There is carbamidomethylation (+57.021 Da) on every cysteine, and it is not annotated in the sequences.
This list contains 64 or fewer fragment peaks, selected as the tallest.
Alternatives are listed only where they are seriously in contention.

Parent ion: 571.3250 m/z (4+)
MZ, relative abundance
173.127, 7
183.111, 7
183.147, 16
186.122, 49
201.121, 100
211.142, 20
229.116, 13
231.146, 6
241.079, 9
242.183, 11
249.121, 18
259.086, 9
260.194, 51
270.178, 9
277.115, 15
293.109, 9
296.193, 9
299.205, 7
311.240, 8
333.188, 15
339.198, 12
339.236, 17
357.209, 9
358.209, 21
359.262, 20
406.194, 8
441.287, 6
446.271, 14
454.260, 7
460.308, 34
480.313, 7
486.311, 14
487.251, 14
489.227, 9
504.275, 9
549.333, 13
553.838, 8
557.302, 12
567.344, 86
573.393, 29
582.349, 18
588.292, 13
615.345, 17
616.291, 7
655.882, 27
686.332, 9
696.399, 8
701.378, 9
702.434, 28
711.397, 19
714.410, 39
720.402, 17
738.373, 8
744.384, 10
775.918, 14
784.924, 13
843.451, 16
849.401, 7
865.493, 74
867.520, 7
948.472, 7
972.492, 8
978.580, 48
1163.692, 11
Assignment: DLKPLFEEFGKIYELTVLK
Estimated confidence: secure, 99%
Precursor error: +4.3 ppm; Explained intensity: 82%; Bond coverage: 16 of 18; Protein: CUGBP Elav-like family member 4 (CELF4, Q9BZC1); Protein's organism: Homo sapiens; Neutral mass: 2281.271 Da
Ion assignments: 183.15 int. PL-CO, 186.12 int. GK, 201.12 a2, 211.14 int. PL, 229.12 b2, 242.18 y2-H2O, 249.12 int. FE-CO, 260.19 y2, 277.12 int. FE, 293.11 int. YE, 299.21 int. GKI, 333.19 int. FGK, 339.20 b3-H2O, 339.24 int. LKP, 357.21 b3, 358.21 int. PLF, 359.26 y3, 406.19 int. IYE, 446.27 int. FGKI, 454.26 b4, 460.31 y4, 487.25 int. PLFE, 549.33 b5-H2O, 553.84 y9^2, 567.34 b5, 573.39 y5, 582.35 y10^2, 616.29 int. PLFEE, 655.88 y11^2, 696.40 b6-H2O, 702.43 y6, 711.40 y12-H2O^2, 714.41 b6, 720.40 y12^2, 775.92 y13-H2O^2, 784.92 y13^2, 843.45 b7, 865.49 y7, 972.49 b8, 978.58 y8, 1163.69 y10

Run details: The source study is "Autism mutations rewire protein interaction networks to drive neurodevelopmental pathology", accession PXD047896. The sample was prepared from Homo sapiens. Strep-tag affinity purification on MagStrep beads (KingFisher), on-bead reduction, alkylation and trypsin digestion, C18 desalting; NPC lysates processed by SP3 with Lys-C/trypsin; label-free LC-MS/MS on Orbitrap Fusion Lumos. Recorded for this sample: method: Orbitrap Fusion Lumos, label-free. Digested with trypsin. The fragmentation method was HCD.